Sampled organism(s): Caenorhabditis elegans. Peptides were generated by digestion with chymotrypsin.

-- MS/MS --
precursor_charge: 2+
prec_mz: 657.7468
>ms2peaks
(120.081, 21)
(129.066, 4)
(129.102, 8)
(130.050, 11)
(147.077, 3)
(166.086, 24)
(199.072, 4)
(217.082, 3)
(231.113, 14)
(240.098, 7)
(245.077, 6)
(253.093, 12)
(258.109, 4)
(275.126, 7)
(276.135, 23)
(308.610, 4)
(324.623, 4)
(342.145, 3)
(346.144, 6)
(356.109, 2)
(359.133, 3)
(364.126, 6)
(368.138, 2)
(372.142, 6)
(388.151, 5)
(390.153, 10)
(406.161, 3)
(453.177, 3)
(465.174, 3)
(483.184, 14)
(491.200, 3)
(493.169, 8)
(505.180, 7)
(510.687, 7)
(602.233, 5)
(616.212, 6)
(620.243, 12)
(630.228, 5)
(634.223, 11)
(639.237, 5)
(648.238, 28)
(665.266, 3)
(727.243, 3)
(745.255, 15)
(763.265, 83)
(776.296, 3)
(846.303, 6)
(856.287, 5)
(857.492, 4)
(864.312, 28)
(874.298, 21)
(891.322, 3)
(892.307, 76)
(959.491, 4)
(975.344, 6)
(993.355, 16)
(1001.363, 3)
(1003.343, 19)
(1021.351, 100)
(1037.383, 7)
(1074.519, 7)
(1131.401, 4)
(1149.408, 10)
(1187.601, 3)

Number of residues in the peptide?
Its length is 10 residues.

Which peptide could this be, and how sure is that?
1) (ac)-SEDHHDEEQF: 0.99

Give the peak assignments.
imm(F) (120.081), b1 (130.050), y1 (166.086), int(ED-28) (217.082), int(EQ-18) (240.098), int(ED) (245.077), int(DH) (253.093), int(EQ) (258.109), int(HH) (275.126), y2-18 (276.135), b5^2 (324.623), b3-18 (356.109), int(DHH) (390.153), y3-17 (406.161), b4-18 (493.169), int(DHHD) (505.180), a5 (620.243), b5-18 (630.228), b5 (648.238), b6-18 (745.255), b6 (763.265), a7 (864.312), b7-18 (874.298), b7 (892.307), a8 (993.355), b8-18 (1003.343), b8 (1021.351), b9-18 (1131.401), b9 (1149.408)

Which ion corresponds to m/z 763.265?
The ion at m/z 763.265 is b6, corresponding to the first 6 residues (SEDHHD), charge 1+.